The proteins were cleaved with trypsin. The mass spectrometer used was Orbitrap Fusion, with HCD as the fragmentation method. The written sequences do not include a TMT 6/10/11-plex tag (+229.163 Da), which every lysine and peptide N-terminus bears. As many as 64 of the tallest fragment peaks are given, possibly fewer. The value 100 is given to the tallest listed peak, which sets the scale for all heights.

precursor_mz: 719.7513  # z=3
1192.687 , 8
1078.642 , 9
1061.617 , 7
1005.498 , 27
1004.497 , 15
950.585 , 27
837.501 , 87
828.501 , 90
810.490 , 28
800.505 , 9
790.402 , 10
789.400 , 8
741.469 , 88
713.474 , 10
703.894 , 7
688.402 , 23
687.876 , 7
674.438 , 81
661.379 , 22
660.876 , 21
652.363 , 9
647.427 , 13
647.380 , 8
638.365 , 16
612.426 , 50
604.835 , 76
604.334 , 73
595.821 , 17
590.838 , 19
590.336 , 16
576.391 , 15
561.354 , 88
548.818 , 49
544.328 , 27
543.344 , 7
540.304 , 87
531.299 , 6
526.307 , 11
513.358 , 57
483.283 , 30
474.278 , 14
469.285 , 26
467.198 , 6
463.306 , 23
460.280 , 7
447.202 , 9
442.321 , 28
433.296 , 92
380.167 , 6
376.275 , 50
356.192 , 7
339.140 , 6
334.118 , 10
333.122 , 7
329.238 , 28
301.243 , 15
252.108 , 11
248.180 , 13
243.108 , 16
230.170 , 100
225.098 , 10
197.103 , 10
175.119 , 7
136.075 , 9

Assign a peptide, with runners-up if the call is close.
{"VLAVESHNQLYLQGK": "99%"}

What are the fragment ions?
376.275 is y1, 433.296 is y2, 561.354 is y3, 674.438 is y4, 837.501 is y5, 950.585 is y6, 1078.642 is y7, 1192.687 is y8, 329.238 is b1, 442.321 is b2, 513.358 is b3, 612.426 is b4, 741.469 is b5, 828.501 is b6, 483.283 is b7^2, 540.304 is b8^2, 604.334 is b9^2, 660.876 is b10^2, 543.344 is y3-H2O, 544.328 is y3-NH3, 1061.617 is y7-NH3, 810.490 is b6-H2O, 474.278 is b7-H2O^2, 531.299 is b8-H2O^2, 595.821 is b9-NH3^2, 652.363 is b10-NH3^2, 301.243 is a1, 713.474 is a5, 800.505 is a6, 197.103 is internal SH-CO, 225.098 is internal SH, 243.108 is internal NQ, 252.108 is internal HN, 339.140 is internal SHN, 356.192 is internal NQL, 380.167 is internal HNQ, 467.198 is internal SHNQ, 136.075 is immonium Y, 230.170 is cleaved tag, 604.835 is b9^2 13C, 661.379 is b10^2 13C

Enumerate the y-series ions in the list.
y1, y2, y3, y4, y5, y6, y7 and y8.

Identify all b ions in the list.
b1, b2, b3, b4, b5, b6, b7, b8, b9 and b10.

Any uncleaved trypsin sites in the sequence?
Zero missed sites.

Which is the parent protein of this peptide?
cathepsin L (CtsL3, Q9VNK6), residues 56 to 70.